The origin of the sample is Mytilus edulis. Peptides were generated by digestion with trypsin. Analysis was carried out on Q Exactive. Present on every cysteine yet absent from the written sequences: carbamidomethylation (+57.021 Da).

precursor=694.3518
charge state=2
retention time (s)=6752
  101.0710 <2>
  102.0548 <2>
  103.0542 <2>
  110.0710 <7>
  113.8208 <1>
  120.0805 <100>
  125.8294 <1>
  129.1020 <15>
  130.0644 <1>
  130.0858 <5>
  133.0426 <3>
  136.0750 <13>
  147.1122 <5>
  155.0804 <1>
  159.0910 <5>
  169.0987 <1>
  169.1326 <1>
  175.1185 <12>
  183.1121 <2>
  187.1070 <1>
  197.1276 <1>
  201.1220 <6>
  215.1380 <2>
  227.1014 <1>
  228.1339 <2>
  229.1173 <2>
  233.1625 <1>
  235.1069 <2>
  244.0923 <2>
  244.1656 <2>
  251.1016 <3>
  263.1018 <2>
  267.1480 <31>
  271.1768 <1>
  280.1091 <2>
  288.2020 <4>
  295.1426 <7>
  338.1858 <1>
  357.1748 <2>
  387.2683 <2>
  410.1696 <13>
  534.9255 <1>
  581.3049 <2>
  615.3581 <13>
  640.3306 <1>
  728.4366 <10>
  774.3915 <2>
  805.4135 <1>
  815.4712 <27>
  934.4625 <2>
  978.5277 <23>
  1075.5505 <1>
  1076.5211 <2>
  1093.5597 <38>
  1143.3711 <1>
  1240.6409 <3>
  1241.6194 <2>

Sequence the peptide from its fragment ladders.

With a charge of 2+, the precursor at m/z 694.3518 amounts to 1386.689 Da as a neutral molecule.

Reading from the C-terminal end, the y series starts at water plus a proton (19.018):
y1 175.1185: +156.1007 = R
y2 288.2020: +113.0835 = L/I
y3 387.2683: +99.0663 = V
y5 615.3581: +228.0898 = perhaps M + P, or N + N (order unknown)
y6 728.4366: +113.0785 = L/I
y7 815.4712: +87.0346 = S
y8 978.5277: +163.0565 = Y
y9 1093.5597: +115.0320 = D
The whole peptide (MH+) lies 294.14 above the last y ion, matching a gap consistent with F + F

Start at 1.007 (a proton) and follow the b series from the N-terminus:
b2 295.1426: +294.1353 = a gap consistent with F + F
b3 410.1696: +115.0270 = D

What the steps support is [294.1353]DYSL[228.0898]VLR; they leave the rest open. L = Leu or Ile.

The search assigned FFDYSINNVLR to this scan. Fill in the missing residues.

294.1353 Da is FF, whose residues add up to 294.137.
228.0898 Da is NN, whose residues add up to 228.086.
Total: 1386.693 Da calculated, 1386.689 Da from the precursor.

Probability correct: 0.99
Identified fragments:
120.0805	Imm-F
136.0750	Imm-Y
175.1185	y1
183.1121	int SI-18
201.1220	int SI
228.1339	int IN
235.1069	int FD-28
251.1016	int YS
263.1018	int FD
267.1480	a2
271.1768	y2-17
288.2020	y2
295.1426	b2
387.2683	y3
410.1696	b3
615.3581	y5
728.4366	y6
815.4712	y7
978.5277	y8
1075.5505	y9-18
1093.5597	y9